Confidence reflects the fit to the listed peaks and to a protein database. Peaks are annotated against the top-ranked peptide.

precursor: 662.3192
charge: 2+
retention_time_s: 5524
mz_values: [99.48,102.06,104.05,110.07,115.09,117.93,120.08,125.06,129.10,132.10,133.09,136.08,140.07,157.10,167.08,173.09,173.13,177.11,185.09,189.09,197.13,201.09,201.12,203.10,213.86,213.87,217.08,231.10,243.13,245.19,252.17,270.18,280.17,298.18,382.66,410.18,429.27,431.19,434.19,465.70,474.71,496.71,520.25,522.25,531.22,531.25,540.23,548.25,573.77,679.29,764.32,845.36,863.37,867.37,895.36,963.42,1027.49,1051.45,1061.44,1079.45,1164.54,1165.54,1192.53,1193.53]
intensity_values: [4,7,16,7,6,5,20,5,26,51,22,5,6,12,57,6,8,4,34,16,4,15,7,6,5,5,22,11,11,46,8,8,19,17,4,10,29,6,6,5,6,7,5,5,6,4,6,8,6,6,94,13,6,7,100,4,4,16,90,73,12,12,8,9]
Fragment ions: y1+ +L at 132.10 | y2+ +I at 245.19 | y4+ +PS at 429.27 | b2+ +SE at 217.08 | b4+ +FR at 520.25 | b6+ +ED at 764.32 | b6++ at 382.66 | b7+ +M at 895.36 | b8++ +P at 496.71 | b9+ +S at 1079.45 | b9++ at 540.23 | b10+ +I at 1192.53 | b9-H2O+ at 1061.44 | b9-H2O++ at 531.22 | a2+ at 189.09 | a7+ at 867.37 | a9+ at 1051.45 | a10+ at 1164.54 | int. PS-CO at 157.10 | int. PS-H2O at 167.08 | int. SI-CO at 173.13 | int. PS at 185.09 | int. SI at 201.12 | int. PSI-H2O at 280.17 | int. PSI at 298.18 | int. FRED at 548.25 | Imm-E at 102.06 | Imm-M at 104.05 | Imm-F at 120.08 | a10+ 13C at 1165.54 | b10+ 13C at 1193.53
Peptide matches:
#1 SEFREDMPSIL	0.99
Mods: none | Monoisotopic mass: 1322.6177 Da | Explained intensity: 77% | Backbone bonds with an ion: 7 of 10 | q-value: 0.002 | Protein: THO complex subunit 2 (THOC2, Q8NI27) | Protein positions: 74-84 | Protein's organism: Homo sapiens | Precursor neutral mass: 1322.624 Da | Order taken from the database: S1-E2, F3-R4, E5-D6

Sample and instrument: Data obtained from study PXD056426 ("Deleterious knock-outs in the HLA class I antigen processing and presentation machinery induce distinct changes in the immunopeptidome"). The material is from Homo sapiens. The sample: strain: HAP1; material: cultured cells; extract: HLA class I immunopeptides (W6/32 immunoprecipitation). Which protease was used? None; the peptides were measured undigested. Fragment spectra were generated by HCD and measured on Q Exactive HF.